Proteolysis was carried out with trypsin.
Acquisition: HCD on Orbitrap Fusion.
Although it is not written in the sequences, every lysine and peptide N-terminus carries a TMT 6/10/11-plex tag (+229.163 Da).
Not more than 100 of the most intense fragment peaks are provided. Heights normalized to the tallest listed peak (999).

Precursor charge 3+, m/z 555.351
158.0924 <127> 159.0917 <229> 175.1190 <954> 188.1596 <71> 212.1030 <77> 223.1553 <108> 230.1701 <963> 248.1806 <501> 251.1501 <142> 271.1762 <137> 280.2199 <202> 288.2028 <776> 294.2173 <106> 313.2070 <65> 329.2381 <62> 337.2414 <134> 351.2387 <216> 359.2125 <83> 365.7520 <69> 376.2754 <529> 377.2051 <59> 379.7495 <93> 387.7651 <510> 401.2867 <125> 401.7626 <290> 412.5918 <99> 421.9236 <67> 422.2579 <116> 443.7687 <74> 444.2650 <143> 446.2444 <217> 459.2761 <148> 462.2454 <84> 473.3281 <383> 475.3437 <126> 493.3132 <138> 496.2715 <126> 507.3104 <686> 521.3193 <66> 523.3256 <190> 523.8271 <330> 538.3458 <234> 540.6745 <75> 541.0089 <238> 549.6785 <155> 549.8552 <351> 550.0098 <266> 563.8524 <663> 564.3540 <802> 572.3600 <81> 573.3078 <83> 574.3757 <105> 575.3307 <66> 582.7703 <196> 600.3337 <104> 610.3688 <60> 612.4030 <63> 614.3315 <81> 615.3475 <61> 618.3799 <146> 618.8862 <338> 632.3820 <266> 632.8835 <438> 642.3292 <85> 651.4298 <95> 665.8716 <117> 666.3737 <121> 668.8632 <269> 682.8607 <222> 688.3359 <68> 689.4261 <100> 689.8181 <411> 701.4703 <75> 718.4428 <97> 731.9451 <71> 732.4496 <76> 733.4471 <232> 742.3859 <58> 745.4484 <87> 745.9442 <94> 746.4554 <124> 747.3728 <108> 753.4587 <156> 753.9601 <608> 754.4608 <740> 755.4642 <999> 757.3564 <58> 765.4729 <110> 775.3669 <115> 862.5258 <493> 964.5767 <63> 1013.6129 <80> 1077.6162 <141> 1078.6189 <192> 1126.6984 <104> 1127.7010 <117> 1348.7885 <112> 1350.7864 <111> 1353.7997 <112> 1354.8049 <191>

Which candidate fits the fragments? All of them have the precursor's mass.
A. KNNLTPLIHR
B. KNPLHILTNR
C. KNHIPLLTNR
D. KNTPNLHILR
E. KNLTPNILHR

Choice D, KNTPNLHILR.

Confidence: 99%
Interpreted peaks: 175.1190 -> y1, 288.2028 -> y2, 401.2867 -> y3, 538.3458 -> y4, 651.4298 -> y5, 765.4729 -> y6, 862.5258 -> y7, 1077.6162 -> y9, 294.2173 -> b1^2, 701.4703 -> b2, 351.2387 -> b2^2, 401.7626 -> b3^2, 1013.6129 -> b5, 507.3104 -> b5^2, 1126.6984 -> b6, 563.8524 -> b6^2, 632.3820 -> b7^2, 158.0924 -> y1-NH3, 271.1762 -> y2-NH3, 521.3193 -> y4-NH3, 549.6785 -> precursor-NH3^3, 462.2454 -> internal PNLH, 575.3307 -> internal PNLHI, 230.1701 -> intact tag, 550.0098 -> precursor-NH3^3+i, 564.3540 -> b6^2+i, 1127.7010 -> b6+i